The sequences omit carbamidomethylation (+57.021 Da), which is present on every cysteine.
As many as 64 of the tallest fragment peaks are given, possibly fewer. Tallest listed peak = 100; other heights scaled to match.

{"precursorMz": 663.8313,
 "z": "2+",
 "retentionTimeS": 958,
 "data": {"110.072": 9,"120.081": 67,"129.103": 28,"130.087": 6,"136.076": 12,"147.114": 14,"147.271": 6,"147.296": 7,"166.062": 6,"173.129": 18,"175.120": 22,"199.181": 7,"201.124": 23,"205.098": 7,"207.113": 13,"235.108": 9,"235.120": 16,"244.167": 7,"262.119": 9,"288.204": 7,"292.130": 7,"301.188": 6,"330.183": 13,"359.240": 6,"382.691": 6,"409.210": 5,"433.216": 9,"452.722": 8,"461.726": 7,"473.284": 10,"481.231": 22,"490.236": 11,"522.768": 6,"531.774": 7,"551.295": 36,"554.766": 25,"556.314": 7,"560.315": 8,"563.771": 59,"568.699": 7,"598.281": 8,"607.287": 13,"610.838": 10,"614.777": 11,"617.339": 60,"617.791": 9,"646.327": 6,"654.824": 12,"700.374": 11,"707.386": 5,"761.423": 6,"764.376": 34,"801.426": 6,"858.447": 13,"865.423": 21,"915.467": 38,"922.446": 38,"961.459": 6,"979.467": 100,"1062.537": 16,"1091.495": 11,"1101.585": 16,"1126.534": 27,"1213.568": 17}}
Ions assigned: immonium F 120.08 | a2 173.13 | y1 175.12 | b2 201.12 | internal FG 205.10 | internal SF-CO 207.11 | internal SF 235.11 | internal FGG 262.12 | y2 288.20 | internal SFG 292.13 | b3-H2O 330.18 | y3 359.24 | y7 2+ 382.69 | y8 2+ 433.22 | y9-H2O 2+ 452.72 | y9 2+ 461.73 | y4 473.28 | y10-H2O 2+ 481.23 | y10 2+ 490.24 | y11-CH4SO 2+ 531.77 | y11-H2O 2+ 554.77 | y5 560.32 | y11 2+ 563.77 | y12-H2O 2+ 598.28 | y12 2+ 607.29 | y6 617.34 | b7-CH4SO 646.33 | parent-H2O 2+ 654.82 | y7-CH4SO 700.37 | y7 764.38 | y8-CH4SO 801.43 | y9-CH4SO 858.45 | y8 865.42 | y10-CH4SO 915.47 | y9 922.45 | y10-H2O 961.46 | y10 979.47 | y11-CH4SO 1062.54 | y11 1126.53 | y12 1213.57
Peptide call: LSFGGTM[+15.9949]GSNALR
Estimated confidence: near certain
Other contenders: none in contention
Modifications: oxidation on M7
Calculated mass: 1325.6398 Da
Explained intensity: 76%
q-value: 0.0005
Neutral mass: 1325.648 Da

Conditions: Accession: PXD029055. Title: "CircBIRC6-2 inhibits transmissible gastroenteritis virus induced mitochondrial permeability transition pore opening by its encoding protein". The sample analysed here came from Sus scrofa domesticus. Sample details: strain: IPEC-J2; material: cells; genotype: overexpression of Flag-BIRC6-236aa; treatment: TGEV infection; dose: 1 MOI; time: 12 h after infection; extract: anti-Flag immunoprecipitate. Digestion was done with trypsin. Instrument: Orbitrap Fusion Lumos (fragmentation by HCD).